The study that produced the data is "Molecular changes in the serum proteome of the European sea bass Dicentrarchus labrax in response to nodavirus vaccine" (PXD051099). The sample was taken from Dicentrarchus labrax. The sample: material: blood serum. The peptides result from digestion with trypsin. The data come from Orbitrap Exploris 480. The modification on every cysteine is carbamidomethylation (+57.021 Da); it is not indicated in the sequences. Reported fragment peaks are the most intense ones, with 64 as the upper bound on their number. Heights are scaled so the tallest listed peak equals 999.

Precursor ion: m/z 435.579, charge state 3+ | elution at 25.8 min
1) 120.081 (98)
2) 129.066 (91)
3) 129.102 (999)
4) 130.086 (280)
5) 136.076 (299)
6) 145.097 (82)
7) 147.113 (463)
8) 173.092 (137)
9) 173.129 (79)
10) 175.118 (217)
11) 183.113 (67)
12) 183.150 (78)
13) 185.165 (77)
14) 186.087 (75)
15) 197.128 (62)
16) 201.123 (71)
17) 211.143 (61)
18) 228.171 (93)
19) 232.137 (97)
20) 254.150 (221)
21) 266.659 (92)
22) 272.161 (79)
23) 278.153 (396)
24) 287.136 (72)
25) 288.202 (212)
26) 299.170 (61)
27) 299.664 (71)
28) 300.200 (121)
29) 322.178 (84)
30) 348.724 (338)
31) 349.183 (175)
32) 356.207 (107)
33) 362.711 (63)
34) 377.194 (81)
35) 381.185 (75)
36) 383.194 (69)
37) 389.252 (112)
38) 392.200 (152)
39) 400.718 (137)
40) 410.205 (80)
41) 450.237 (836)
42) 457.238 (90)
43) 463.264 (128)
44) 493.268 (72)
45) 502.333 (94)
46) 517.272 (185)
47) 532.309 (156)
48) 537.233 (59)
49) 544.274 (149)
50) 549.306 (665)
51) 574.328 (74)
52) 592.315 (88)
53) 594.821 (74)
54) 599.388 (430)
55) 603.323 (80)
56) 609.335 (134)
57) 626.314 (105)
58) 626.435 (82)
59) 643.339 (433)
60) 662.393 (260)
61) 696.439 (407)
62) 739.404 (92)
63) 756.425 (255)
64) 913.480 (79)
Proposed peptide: VKETGQIVTAMK
Posterior probability: 0.99
Calculated monoisotopic mass: 1303.7170 Da | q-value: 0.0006 | Precursor neutral mass: 1303.715 Da | Order not shown by the fragments: V1-K2, E3-Q6, T9-A10
Fragment assignments: 129.10 y1-H2O; 130.09 y1-NH3; 147.11 y1; 211.14 b2-NH3; 228.17 b2; 254.15 VTA-H2O internal; 272.16 VTA internal; 278.15 y2; 287.14 TGQ internal; 299.17 GQI internal; 322.18 b6++; 450.24 y4; 549.31 y5; 594.82 y11-NH3++; 626.31 b6-NH3; 643.34 b6; 662.39 y6; 739.40 b7-NH3; 756.43 b7